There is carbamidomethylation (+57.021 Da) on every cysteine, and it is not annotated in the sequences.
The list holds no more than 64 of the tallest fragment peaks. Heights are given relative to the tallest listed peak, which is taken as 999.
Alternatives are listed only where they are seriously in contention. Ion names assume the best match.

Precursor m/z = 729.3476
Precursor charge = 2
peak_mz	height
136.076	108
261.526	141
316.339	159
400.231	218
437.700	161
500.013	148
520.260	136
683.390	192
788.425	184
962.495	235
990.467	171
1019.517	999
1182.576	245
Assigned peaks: 136.076 -> immonium Y, 400.231 -> y3, 788.425 -> y7, 962.495 -> y9, 1019.517 -> y10, 1182.576 -> y11
Sequence: TSSYGSSTSSLPQR
Confidence in the match: 90%
Mods: none | Explained intensity: 64% | Bonds covered: 5 of 13 | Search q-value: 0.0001 | From protein: Echinoderm microtubule-associated protein-like 2 isoform X1 (LOC113495774, A0A7E5VQQ3) | Location: 115-128 | Observed mass: 1456.681 Da | Order not fixed by the main ion series: T1-S3, T8-L11, P12-R14

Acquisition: The study's record names Spodoptera frugiperda and Trichoplusia ni. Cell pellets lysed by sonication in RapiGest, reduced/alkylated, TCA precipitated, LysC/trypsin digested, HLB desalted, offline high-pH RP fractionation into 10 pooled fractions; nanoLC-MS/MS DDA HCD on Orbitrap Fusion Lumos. The protease used was trypsin. Where isotope peaks gave a fragment's charge, it was converted to its singly charged m/z.